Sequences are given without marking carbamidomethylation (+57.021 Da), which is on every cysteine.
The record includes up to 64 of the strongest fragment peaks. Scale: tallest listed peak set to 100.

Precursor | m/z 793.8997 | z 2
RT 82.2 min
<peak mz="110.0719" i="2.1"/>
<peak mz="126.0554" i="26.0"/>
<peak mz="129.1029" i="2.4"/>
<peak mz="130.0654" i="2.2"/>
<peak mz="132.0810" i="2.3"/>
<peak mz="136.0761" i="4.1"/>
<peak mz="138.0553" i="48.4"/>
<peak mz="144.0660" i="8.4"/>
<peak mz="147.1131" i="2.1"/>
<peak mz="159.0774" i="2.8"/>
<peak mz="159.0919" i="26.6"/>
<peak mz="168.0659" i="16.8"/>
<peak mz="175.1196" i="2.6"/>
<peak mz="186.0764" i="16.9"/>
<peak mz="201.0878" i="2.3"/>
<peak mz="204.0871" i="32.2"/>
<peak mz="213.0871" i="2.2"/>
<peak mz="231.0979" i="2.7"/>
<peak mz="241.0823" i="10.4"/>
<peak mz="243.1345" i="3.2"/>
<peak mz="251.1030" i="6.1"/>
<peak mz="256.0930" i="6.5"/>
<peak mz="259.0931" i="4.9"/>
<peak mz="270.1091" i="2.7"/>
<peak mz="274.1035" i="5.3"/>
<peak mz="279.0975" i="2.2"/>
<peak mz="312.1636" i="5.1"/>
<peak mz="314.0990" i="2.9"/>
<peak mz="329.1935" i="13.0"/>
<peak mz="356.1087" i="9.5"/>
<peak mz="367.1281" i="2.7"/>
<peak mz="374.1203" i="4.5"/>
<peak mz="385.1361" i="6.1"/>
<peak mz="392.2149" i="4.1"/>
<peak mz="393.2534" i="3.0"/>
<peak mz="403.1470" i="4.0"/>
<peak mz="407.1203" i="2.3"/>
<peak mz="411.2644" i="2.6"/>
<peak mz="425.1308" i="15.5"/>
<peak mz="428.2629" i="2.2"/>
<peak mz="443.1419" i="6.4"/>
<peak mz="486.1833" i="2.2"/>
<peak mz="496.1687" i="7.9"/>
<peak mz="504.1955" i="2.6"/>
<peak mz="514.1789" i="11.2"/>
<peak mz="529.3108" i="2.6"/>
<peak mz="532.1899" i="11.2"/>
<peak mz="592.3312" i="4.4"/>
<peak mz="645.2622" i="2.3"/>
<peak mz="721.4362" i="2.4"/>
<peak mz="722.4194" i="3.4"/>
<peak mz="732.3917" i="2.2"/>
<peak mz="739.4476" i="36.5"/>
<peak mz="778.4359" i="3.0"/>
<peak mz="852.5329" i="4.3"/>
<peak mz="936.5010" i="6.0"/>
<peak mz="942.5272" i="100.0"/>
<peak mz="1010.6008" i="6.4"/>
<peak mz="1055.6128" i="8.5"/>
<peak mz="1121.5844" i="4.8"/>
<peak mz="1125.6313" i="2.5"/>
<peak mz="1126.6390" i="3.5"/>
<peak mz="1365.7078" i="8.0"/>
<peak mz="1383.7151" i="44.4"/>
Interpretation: EEDSAIPITVPGR + O-linked sugar of composition HexNAc1 (+203.079 Da) (site open)
Assignment confidence: probable, 90%
Observed mass: 1585.785 Da
Assignments:
ox HexNAc fragment: 138.06
Y0: 1383.72
y7: 739.45
ox HexNAc: 204.09
ox HexNAc-H2O: 186.08
ox HexNAc-2H2O: 168.07
y3: 329.19
b5-18: 514.18
b5: 532.19
b2-18: 241.08
b3-18: 356.11
ox HexNAc fragment: 144.07
int. DSA-18: 256.09
y10: 1010.60
b4-18: 443.14
int. DSA: 274.10
y3-17: 312.16
b2: 259.09
b3: 374.12
y8: 852.53
int. EDSA: 403.15
y11+i: 1126.64
y7-17: 722.42
int. SA: 159.08
a2: 231.10
y5: 529.31
a5: 504.20
int. PITV: 411.26
y1: 175.12
y11: 1125.63
y7-18: 721.44
y4: 428.26

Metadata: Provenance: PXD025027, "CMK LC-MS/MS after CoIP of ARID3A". The sample originates from Homo sapiens. The sample: strain: CMK; health: myeloid leukemia of Down syndrome (cell line); extract: anti-ARID3A pull-down. Digestion: trypsin. Instrument used: Q Exactive HF. Fragmentation used: HCD.